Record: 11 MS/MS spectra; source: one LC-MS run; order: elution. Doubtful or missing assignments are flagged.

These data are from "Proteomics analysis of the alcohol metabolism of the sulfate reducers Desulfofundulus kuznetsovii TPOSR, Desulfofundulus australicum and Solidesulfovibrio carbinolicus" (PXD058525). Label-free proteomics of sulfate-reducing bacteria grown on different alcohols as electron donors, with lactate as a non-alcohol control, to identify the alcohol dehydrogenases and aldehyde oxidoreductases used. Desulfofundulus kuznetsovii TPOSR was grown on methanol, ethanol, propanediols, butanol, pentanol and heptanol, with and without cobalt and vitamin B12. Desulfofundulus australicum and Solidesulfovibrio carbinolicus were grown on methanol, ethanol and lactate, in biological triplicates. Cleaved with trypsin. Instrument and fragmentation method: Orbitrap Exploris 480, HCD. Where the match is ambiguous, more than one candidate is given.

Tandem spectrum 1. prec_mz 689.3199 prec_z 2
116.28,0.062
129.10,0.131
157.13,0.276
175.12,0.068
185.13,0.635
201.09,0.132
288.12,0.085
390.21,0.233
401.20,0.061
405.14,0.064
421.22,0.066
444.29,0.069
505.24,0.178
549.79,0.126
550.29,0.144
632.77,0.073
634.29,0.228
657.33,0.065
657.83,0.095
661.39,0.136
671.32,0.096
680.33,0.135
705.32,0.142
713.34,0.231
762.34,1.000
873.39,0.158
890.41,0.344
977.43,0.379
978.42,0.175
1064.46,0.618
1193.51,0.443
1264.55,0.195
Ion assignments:
m/z 157.13: a2
m/z 175.12: y1
m/z 185.13: b2
m/z 201.09: internal AE
m/z 288.12: internal AES
m/z 390.21: y3
m/z 401.20: b4
m/z 505.24: y4
m/z 632.77: y12^2+
m/z 634.29: y5
m/z 680.33: precursor-H2O^2+
m/z 705.32: y6
m/z 762.34: y7
m/z 873.39: b9
m/z 890.41: y8
m/z 977.43: y9
m/z 1064.46: y10
m/z 1193.51: y11
m/z 1264.55: y12
Interpretation: IAESSQGAEDQSR 99%
Mass error: +6.1 ppm
Share of listed intensity explained: 79%
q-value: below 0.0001
Precursor neutral mass: 1376.625 Da
Stretches of unproven order: Q11-S12

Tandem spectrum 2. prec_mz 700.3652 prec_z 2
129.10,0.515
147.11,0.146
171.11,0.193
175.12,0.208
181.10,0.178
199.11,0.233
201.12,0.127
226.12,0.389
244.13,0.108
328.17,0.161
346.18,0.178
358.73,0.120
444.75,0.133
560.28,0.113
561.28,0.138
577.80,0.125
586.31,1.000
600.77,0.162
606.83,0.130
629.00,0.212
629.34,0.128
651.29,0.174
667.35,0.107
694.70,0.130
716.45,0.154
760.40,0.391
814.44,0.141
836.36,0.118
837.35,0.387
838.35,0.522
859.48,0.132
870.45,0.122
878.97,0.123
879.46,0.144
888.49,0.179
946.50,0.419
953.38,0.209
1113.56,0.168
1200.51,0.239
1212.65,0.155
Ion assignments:
m/z 129.10: y1-H2O
m/z 147.11: y1
m/z 201.12: a2
m/z 226.12: internal SVG-H2O
m/z 244.13: internal SVG
m/z 577.80: y13-NH3^2+
m/z 586.31: y13^2+
m/z 760.40: y9
m/z 859.48: y10
m/z 946.50: y11
Interpretation: DIPQSVGQGSAAAAK 90%
Mass error: +4.0 ppm
Share of listed intensity explained: 38%
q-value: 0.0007
Precursor neutral mass: 1398.716 Da
Stretches of unproven order: D1-I2, P3-Q4, G7-A14

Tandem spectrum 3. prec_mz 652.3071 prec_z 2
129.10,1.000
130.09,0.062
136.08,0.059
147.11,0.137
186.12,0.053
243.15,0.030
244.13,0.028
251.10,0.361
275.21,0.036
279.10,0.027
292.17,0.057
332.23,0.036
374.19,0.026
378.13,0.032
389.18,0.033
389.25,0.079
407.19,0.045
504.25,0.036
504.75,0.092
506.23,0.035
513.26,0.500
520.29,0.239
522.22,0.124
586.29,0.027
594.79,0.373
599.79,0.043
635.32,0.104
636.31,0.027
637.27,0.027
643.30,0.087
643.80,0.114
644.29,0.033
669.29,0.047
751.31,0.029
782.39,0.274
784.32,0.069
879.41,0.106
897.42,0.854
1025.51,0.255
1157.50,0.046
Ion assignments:
m/z 129.10: y1-H2O
m/z 130.09: y1-NH3
m/z 136.08: Imm-Y
m/z 147.11: y1
m/z 186.12: internal GK
m/z 243.15: internal GGK
m/z 244.13: internal KD
m/z 251.10: a2
m/z 275.21: y2
m/z 279.10: b2
m/z 292.17: internal YK
m/z 332.23: y3
m/z 374.19: internal MGGK
m/z 378.13: internal DFD
m/z 389.18: b3-H2O
m/z 389.25: y4
m/z 407.19: b3
m/z 504.25: y9-H2O^2+
m/z 504.75: y9-NH3^2+
m/z 506.23: internal KDFD
m/z 513.26: y9^2+
m/z 520.29: y5
m/z 522.22: b4
m/z 594.79: y10^2+
m/z 635.32: y6
m/z 643.30: precursor-H2O^2+
m/z 643.80: precursor-NH3^2+
m/z 669.29: b5
m/z 782.39: y7
m/z 784.32: b6
m/z 879.41: y8-H2O
m/z 897.42: y8
m/z 1025.51: y9
m/z 1157.50: b10
Interpretation: DYKDFDMGGKK 99%
Mass error: +6.3 ppm
Share of listed intensity explained: 97%
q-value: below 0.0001
Precursor neutral mass: 1302.600 Da
Stretches of unproven order: none

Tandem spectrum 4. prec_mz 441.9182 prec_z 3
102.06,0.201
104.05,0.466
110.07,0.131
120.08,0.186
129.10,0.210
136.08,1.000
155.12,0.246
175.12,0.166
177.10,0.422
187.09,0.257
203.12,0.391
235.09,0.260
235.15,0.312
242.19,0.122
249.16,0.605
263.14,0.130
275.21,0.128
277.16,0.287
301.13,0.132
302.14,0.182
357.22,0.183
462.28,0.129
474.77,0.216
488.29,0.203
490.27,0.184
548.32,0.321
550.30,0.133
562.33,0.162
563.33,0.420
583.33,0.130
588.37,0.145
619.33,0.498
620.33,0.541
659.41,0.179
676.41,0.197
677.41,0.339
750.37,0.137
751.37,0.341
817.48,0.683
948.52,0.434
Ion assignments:
m/z 102.06: Imm-E
m/z 104.05: Imm-M
m/z 129.10: y1-H2O
m/z 136.08: Imm-Y
m/z 249.16: a2
m/z 275.21: y2
m/z 277.16: b2
m/z 302.14: internal TAE
m/z 474.77: y9^2+
m/z 588.37: y5
m/z 659.41: y6
m/z 817.48: y8
m/z 948.52: y9
Interpretation: LYVMGTAEALKK 99%
Mass error: +4.5 ppm
Share of listed intensity explained: 42%
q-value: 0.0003
Precursor neutral mass: 1322.733 Da
Stretches of unproven order: L1-Y2, G5-T6, E8-L10

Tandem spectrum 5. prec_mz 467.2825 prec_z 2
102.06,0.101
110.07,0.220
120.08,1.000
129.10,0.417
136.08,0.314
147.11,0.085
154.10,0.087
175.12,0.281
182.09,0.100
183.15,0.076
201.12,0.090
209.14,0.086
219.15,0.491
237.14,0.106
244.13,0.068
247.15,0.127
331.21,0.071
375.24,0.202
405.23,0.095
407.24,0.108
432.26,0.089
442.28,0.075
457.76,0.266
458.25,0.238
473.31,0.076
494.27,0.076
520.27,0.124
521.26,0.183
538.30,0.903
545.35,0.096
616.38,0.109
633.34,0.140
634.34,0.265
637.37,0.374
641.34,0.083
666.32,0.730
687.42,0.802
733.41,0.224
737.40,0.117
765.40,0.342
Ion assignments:
m/z 120.08: Imm-F
m/z 175.12: y1
m/z 219.15: a2
m/z 247.15: b2
m/z 331.21: y3
m/z 432.26: y4
m/z 545.35: y5
m/z 616.38: y6
m/z 687.42: y7
Interpretation: FVAALTGVR 99%
Mass error: +6.5 ppm
Share of listed intensity explained: 33%
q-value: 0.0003
Precursor neutral mass: 932.550 Da
Stretches of unproven order: F1-V2, G7-V8
Looks chimeric with: HVGLSGDVVYTVR/3 at m/z 467.92, with b2 237.14, y3 375.24, b4 407.24, b5 494.27, y4 538.30, y5 637.37, b7 666.32, b8 765.40

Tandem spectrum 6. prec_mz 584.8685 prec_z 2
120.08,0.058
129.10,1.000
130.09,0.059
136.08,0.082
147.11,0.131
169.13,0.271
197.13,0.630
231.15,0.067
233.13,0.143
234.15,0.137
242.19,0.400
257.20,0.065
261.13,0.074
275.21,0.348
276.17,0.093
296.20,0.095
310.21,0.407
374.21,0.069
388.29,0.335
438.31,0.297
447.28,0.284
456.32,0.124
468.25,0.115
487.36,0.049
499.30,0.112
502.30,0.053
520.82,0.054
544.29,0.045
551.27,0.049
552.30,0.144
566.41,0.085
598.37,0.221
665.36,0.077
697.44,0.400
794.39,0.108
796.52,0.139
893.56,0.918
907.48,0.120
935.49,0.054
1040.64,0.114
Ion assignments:
m/z 120.08: Imm-F
m/z 276.17: b2
m/z 296.20: internal PVV
m/z 447.28: y8^2+
m/z 499.30: y4
m/z 520.82: y9^2+
m/z 598.37: y5
m/z 697.44: y6
m/z 796.52: y7
m/z 893.56: y8
Interpretation: KFPVVVINPR 99%
Mass error: +8.2 ppm
Share of listed intensity explained: 30%
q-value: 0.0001
Precursor neutral mass: 1167.722 Da
Stretches of unproven order: I7-R10

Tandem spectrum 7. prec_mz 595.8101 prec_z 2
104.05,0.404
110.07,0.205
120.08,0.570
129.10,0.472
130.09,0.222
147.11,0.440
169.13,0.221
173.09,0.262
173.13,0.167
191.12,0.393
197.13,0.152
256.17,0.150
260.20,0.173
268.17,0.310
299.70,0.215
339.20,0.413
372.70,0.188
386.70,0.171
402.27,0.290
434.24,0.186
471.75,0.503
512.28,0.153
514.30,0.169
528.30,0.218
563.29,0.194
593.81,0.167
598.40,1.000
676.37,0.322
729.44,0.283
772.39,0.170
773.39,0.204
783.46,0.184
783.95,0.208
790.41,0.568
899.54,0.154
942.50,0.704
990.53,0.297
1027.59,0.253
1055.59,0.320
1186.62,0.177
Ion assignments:
m/z 129.10: y1-H2O
m/z 130.09: y1-NH3
m/z 147.11: y1
m/z 173.09: a2
m/z 434.24: y3
m/z 563.29: y4
m/z 676.37: y5
m/z 773.39: y6-NH3
m/z 790.41: y6
m/z 990.53: y8
Interpretation: EASLNLEWTK 99%
Mass error: +6.5 ppm
Share of listed intensity explained: 27%
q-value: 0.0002
Precursor neutral mass: 1189.606 Da
Stretches of unproven order: E1-A2, S3-L4, W8-T9
Looks chimeric with: AFHRPYLGIMPVAALK/3 at m/z 595.34, with y2 260.20, y4 402.27, b4 512.28, y6 598.40, y7 729.44, b6 772.39, y9 899.54, b8 942.50, b9 1055.59, b10 1186.62

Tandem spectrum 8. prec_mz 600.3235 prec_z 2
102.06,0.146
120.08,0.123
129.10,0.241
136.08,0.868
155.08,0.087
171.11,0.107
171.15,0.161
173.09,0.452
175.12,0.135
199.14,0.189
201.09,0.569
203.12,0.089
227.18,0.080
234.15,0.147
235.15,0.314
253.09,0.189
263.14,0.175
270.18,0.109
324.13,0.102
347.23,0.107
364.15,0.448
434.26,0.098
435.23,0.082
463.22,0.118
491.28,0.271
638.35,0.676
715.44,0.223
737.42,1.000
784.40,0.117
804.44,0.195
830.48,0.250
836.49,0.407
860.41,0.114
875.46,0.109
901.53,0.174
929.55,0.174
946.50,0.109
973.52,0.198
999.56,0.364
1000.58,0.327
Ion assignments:
m/z 102.06: Imm-E
m/z 120.08: Imm-F
m/z 129.10: y1-H2O
m/z 136.08: Imm-Y
m/z 171.15: internal VV-CO
m/z 173.09: a2
m/z 199.14: internal VV
m/z 201.09: b2
m/z 234.15: y2
m/z 235.15: internal YV-CO
m/z 263.14: internal YV
m/z 347.23: y3
m/z 364.15: b3
m/z 434.26: y4
m/z 435.23: a4
m/z 463.22: b4
m/z 491.28: y5
m/z 638.35: y6
m/z 737.42: y7
m/z 836.49: y8
m/z 999.56: y9
Interpretation: AEYVVFGSISK 99%
Mass error: +7.5 ppm
Share of listed intensity explained: 71%
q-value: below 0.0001
Precursor neutral mass: 1198.632 Da
Stretches of unproven order: A1-E2, S10-K11

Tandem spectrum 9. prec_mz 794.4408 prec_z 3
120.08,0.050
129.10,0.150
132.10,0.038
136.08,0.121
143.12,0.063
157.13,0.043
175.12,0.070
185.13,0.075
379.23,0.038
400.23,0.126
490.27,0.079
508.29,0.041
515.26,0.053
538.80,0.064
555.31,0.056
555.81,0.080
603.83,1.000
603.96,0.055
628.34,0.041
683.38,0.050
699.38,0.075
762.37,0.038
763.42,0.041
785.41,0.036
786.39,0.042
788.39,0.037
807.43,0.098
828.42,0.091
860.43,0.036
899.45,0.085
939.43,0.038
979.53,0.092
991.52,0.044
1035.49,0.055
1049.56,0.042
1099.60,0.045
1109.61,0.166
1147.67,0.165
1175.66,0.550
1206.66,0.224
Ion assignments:
m/z 157.13: a2
m/z 175.12: y1
m/z 185.13: b2
m/z 379.23: internal PPLA
m/z 400.23: y4
m/z 490.27: b9^2+
m/z 515.26: y5
m/z 538.80: b10^2+
m/z 555.31: y11^2+
m/z 603.83: y12^2+
m/z 628.34: y6
m/z 683.38: b6
m/z 699.38: y7
m/z 763.42: b7-NH3
m/z 828.42: y8
m/z 899.45: y9
m/z 979.53: b9
m/z 1049.56: y20^2+
m/z 1109.61: y11
m/z 1147.67: a11
m/z 1175.66: b11
m/z 1206.66: y12
Interpretation: LAVENRPQAPVPPLAEALDAPGR 99%
Mass error: +6.0 ppm
Share of listed intensity explained: 75%
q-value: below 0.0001
Precursor neutral mass: 2380.301 Da
Stretches of unproven order: L1-A2, E4-R6, P7-A9, P13-L14, A20-G22

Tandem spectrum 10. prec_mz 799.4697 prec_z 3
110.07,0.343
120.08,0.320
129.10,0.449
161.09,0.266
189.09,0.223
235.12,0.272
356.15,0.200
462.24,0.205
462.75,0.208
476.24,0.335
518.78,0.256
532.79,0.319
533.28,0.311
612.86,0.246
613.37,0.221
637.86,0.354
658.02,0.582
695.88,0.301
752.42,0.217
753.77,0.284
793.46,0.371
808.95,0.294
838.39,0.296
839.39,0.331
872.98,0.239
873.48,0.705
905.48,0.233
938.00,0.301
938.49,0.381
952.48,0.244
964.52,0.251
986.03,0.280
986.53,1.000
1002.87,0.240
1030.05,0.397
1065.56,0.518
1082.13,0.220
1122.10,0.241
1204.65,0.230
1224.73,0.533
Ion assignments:
m/z 110.07: Imm-H
m/z 235.12: b2
m/z 533.28: b6
m/z 612.86: y11^2+
m/z 753.77: y22^3+
m/z 793.46: precursor-H2O^3+
m/z 1224.73: y11
Interpretation: HPGLAGDLLANIPKLDEVAAIIR 60%; something unlisted 40%
Precursor neutral mass: 2395.387 Da

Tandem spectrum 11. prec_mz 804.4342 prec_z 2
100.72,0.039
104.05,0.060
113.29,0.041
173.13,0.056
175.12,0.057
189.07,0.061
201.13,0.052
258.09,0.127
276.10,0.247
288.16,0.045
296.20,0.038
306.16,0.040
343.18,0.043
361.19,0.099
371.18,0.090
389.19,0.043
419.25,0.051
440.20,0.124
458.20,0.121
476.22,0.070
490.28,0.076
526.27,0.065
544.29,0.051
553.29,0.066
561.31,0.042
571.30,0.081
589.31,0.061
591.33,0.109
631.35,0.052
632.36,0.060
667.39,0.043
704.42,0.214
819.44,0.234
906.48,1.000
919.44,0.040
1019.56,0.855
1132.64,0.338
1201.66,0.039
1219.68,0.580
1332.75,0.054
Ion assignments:
m/z 104.05: Imm-M
m/z 173.13: internal SL-CO
m/z 175.12: y1
m/z 189.07: b2
m/z 201.13: internal SL
m/z 258.09: b3-H2O
m/z 276.10: b3
m/z 288.16: internal SLS
m/z 306.16: y2
m/z 361.19: a4
m/z 371.18: b4-H2O
m/z 389.19: b4
m/z 419.25: y3
m/z 476.22: b5
m/z 490.28: y4
m/z 561.31: a6
m/z 571.30: b6-H2O
m/z 589.31: b6
m/z 591.33: y5
m/z 704.42: y6
m/z 819.44: y7
m/z 906.48: y8
m/z 1019.56: y9
m/z 1132.64: y10
m/z 1201.66: y11-H2O
m/z 1219.68: y11
m/z 1332.75: y12
Interpretation: MGSLSLLSDITALMR 99%
Mass error: +7.2 ppm
Share of listed intensity explained: 86%
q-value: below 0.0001
Precursor neutral mass: 1606.854 Da
Stretches of unproven order: M1-G2